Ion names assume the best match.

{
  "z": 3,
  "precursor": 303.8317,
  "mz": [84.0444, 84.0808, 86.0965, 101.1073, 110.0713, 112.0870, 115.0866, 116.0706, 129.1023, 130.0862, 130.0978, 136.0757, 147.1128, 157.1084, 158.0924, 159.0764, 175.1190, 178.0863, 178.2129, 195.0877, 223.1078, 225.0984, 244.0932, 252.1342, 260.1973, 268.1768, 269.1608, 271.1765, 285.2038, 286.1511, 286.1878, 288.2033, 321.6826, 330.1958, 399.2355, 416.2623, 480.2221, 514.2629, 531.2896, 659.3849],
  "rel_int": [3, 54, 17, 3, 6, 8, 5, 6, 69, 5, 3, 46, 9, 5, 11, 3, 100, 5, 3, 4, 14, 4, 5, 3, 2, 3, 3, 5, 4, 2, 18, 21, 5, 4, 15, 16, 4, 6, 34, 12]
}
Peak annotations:
- 84.0444: Imm-Q-NH3
- 84.0808: Imm-K-NH3
- 86.0965: Imm-L/I
- 101.1073: Imm-K
- 112.0870: Imm-R-NH3
- 136.0757: Imm-Y
- 157.1084: y1-H2O
- 158.0924: y1-NH3
- 175.1190: y1
- 223.1078: a2
- 244.0932: internal N[+0.9840]Q
- 271.1765: y2-NH3
- 288.2033: y2
- 321.6826: y5-NH3^2+
- 330.1958: y5^2+
- 399.2355: y3-NH3
- 416.2623: y3
- 514.2629: y4-NH3
- 531.2896: y4
- 659.3849: y5
Best match: SYKN[+0.9840]QIR (98%)
Modifications: deamidation on N4 | Formula: C39H64N12O13 | Precursor error: +1.9 ppm | Bonds covered: 5 of 6 | Precursor neutral mass: 908.473 Da

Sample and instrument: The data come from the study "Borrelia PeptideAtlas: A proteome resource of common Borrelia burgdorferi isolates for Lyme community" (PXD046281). The sample was sourced from Borreliella burgdorferi. Sample conditions: run type: fraction series; strain: B31-5A4; extract: total proteome, high pH reversed-phase fractionation; fraction: fraction 10.